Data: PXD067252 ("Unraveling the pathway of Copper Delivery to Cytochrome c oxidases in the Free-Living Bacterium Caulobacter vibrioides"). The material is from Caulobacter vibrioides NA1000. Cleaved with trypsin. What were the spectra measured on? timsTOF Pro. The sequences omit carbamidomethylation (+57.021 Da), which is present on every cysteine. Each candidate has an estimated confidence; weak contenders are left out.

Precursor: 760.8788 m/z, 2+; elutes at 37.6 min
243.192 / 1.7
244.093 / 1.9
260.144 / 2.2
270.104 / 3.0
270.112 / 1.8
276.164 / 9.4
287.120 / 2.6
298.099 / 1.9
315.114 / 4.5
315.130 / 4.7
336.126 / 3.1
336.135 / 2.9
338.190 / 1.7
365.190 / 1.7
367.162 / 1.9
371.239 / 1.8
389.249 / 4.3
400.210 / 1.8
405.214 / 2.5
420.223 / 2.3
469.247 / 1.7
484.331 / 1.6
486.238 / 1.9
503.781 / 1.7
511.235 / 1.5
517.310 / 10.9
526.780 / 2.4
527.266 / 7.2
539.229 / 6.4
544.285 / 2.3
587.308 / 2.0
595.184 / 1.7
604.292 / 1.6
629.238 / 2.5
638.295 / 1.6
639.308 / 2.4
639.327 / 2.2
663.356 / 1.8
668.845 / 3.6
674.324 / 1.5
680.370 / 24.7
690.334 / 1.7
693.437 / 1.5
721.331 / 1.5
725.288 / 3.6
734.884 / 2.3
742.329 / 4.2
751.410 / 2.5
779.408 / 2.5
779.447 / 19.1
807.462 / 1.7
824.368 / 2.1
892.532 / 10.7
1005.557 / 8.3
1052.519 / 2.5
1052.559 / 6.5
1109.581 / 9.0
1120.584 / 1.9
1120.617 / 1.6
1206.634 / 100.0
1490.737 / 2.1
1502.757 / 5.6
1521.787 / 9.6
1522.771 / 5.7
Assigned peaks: 276.164 is y2 +TR, 389.249 is y3 +L, 517.310 is y4 +Q, 680.370 is y5 +Y, 779.447 is y6 +V, 892.532 is y7 +L, 1052.559 is y8 +C, 526.780 is y8++, 1109.581 is y9 +G, 1206.634 is y10 +P, 315.130 is b3 +ANE, 629.238 is b6 +PGC, 742.329 is b7 +L, 371.239 is y3-H2O, 663.356 is y5-NH3, 298.099 is b3-NH3, 725.288 is b7-NH3, 824.368 is b8-NH3, 244.093 is int(NE), 315.114 is int(PGC), 405.214 is int(YQL), 527.266 is int(PGCLV), 690.334 is int(PGCLVY)
Interpretation: ANEPGCLVYQLTR
Chance of being right: 99%
PTMs: only the fixed ones
Molecular formula: C65H105N19O21S
Monoisotopic mass: 1519.7453 Da
Precursor mass error: -1.5 ppm
Bond coverage: 9 of 12
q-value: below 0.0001
Protein match: ABM family monooxygenase (CCNA_02216, A0A0H3CA45)
Location: 31-43
Protein's organism: Caulobacter vibrioides
Neutral mass: 1519.743 Da